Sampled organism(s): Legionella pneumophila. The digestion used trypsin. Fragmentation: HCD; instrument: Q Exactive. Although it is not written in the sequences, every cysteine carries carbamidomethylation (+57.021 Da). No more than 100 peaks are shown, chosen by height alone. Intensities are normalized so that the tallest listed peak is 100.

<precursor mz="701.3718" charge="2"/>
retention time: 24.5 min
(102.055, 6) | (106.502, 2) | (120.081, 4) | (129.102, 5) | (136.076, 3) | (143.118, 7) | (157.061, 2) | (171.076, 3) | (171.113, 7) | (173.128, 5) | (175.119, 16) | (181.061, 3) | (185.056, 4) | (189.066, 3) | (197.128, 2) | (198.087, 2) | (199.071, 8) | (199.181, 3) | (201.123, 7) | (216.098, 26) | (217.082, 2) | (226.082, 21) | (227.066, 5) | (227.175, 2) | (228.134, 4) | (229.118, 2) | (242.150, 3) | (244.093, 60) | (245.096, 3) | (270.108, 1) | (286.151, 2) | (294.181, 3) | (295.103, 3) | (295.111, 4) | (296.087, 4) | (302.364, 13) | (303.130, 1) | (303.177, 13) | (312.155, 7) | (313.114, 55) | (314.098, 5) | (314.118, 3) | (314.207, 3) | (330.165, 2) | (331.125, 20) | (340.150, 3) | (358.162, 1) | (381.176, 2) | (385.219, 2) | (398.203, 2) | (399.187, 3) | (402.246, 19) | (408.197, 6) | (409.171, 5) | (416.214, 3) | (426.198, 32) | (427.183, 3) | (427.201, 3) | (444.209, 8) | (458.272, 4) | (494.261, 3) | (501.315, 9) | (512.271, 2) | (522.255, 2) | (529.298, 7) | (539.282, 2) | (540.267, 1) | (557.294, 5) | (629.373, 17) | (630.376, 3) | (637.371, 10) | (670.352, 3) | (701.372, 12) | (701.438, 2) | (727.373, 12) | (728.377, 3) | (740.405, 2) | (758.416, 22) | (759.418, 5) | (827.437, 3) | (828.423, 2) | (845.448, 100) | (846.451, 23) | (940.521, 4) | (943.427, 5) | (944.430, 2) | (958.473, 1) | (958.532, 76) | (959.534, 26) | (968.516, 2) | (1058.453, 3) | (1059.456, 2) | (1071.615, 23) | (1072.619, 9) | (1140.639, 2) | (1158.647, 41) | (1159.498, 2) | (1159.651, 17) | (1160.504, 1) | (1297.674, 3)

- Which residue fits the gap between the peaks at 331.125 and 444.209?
  Between the peaks lies a gap of 113.084, matching leucine or isoleucine (L/I), for which the residue mass is 113.084.

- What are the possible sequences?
  1. NESLLSEQVVQR	firm

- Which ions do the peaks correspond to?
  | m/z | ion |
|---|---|
| 102.055 | immonium E |
| 173.128 | int(SL-CO) |
| 175.119 | y_1 |
| 199.071 | int(ES-H2O) |
| 199.181 | int(LL-CO) |
| 201.123 | int(SL) |
| 216.098 | a_2 |
| 217.082 | int(ES) |
| 226.082 | b_2-H2O |
| 227.066 | b_2-NH3 |
| 227.175 | int(LL) |
| 228.134 | int(QV) |
| 244.093 | b_2 |
| 245.096 | b_2 iso1 |
| 286.151 | y_2-NH3 |
| 303.130 | a_3 |
| 303.177 | y_2 |
| 312.155 | int(ESL-H2O) |
| 313.114 | b_3-H2O |
| 314.098 | b_3-NH3 |
| 314.118 | b_3-H2O iso1 |
| 314.207 | int(SLL) |
| 330.165 | int(ESL) |
| 331.125 | b_3 |
| 385.219 | y_3-NH3 |
| 402.246 | y_3 |
| 416.214 | a_4 |
| 426.198 | b_4-H2O |
| 427.183 | b_4-NH3 |
| 427.201 | b_4-H2O iso1 |
| 444.209 | b_4 |
| 501.315 | y_4 |
| 529.298 | a_5 |
| 539.282 | b_5-H2O |
| 540.267 | b_5-NH3 |
| 557.294 | b_5 |
| 629.373 | y_5 |
| 630.376 | y_5 iso1 |
| 701.372 | p++ |
| 740.405 | y_6-H2O |
| 758.416 | y_6 |
| 759.418 | y_6 iso1 |
| 827.437 | y_7-H2O |
| 828.423 | y_7-NH3 |
| 845.448 | y_7 |
| 846.451 | y_7 iso1 |
| 940.521 | y_8-H2O |
| 958.532 | y_8 |
| 959.534 | y_8 iso1 |
| 1071.615 | y_9 |
| 1072.619 | y_9 iso1 |
| 1140.639 | y_10-H2O |
| 1158.647 | y_10 |
| 1159.651 | y_10 iso1 |

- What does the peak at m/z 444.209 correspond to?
  What appears at m/z 444.209 is b_4, namely the first 4 residues (NESL), charge 1+.